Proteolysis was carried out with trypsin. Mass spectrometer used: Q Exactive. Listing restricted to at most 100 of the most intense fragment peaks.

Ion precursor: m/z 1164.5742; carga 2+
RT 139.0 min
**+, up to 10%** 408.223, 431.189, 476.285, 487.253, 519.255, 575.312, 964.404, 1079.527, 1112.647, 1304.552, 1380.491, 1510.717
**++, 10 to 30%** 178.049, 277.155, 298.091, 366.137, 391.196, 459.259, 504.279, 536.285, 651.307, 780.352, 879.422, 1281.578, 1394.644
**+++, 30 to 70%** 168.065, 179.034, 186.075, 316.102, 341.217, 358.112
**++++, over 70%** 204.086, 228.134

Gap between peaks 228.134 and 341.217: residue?
Difference 113.083, in line with leucine or isoleucine (L/I) (residue mass 113.084).

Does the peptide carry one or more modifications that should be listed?
No modifications to list.

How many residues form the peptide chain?
20 residues long.

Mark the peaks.
y3 = 408.223, y4 = 536.285, y5 = 651.307, y6 = 780.352, y7 = 879.422, y9 = 1079.527, y11 = 1281.578, b2 = 228.134, b3 = 341.217, b4 = 504.279, y3-NH3 = 391.196, y4-NH3 = 519.255, b4-NH3 = 487.253, a4 = 476.285

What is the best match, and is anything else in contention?
* LNIYIAMDISDSIVEDQFNK 99%